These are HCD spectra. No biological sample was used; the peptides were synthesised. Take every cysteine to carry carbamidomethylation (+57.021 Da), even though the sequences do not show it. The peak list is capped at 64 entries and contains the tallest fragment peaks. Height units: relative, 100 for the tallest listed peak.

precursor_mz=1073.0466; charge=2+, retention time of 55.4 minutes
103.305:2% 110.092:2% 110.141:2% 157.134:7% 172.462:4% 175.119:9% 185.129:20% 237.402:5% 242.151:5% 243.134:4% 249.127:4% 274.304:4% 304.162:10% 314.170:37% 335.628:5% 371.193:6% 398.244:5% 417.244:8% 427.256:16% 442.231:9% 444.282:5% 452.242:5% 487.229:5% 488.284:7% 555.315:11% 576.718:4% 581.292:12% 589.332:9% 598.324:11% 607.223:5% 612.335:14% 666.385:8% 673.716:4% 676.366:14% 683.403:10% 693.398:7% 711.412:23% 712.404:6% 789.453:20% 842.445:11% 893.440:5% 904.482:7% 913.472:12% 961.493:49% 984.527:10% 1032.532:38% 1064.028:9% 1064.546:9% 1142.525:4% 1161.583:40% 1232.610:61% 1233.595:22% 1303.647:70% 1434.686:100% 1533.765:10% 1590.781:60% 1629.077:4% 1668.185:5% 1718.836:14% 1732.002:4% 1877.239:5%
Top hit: ALELQGVMAAEAGDLSTALER 99%
Mods: none | Explained intensity: 83% | Bond coverage: 19 of 20 | Stretches of unproven order: A1-L2
Explained peaks:
103.305:2%[unassigned] 110.092:2%[unassigned] 110.141:2%[unassigned] 157.134:7%[a2] 172.462:4%[unassigned] 175.119:9%[y1] 185.129:20%[b2] 237.402:5%[unassigned] 242.151:5%[int(LQ)] 243.134:4%[int(LE)] 249.127:4%[unassigned] 274.304:4%[unassigned] 304.162:10%[y2] 314.170:37%[b3] 335.628:5%[unassigned] 371.193:6%[int(ELQ)] 398.244:5%[unassigned] 417.244:8%[y3] 427.256:16%[b4] 442.231:9%[unassigned] 444.282:5%[unassigned] 452.242:5%[unassigned] 487.229:5%[unassigned] 488.284:7%[y4] 555.315:11%[b5] 576.718:4%[unassigned] 581.292:12%[y11++] 589.332:9%[y5] 598.324:11%[unassigned] 607.223:5%[unassigned] 612.335:14%[b6] 666.385:8%[unassigned] 673.716:4%[unassigned] 676.366:14%[y6] 683.403:10%[unassigned] 693.398:7%[b7-H2O] 711.412:23%[b7] 712.404:6%[unassigned] 789.453:20%[y7] 842.445:11%[b8] 893.440:5%[unassigned] 904.482:7%[y8] 913.472:12%[b9] 961.493:49%[y9] 984.527:10%[b10] 1032.532:38%[y10] 1064.028:9%[p-H2O++] 1064.546:9%[p-NH3++] 1142.525:4%[unassigned] 1161.583:40%[y11] 1232.610:61%[y12] 1233.595:22%[unassigned] 1303.647:70%[y13] 1434.686:100%[y14] 1533.765:10%[y15] 1590.781:60%[y16] 1629.077:4%[unassigned] 1668.185:5%[unassigned] 1718.836:14%[y17] 1732.002:4%[unassigned] 1877.239:5%[unassigned]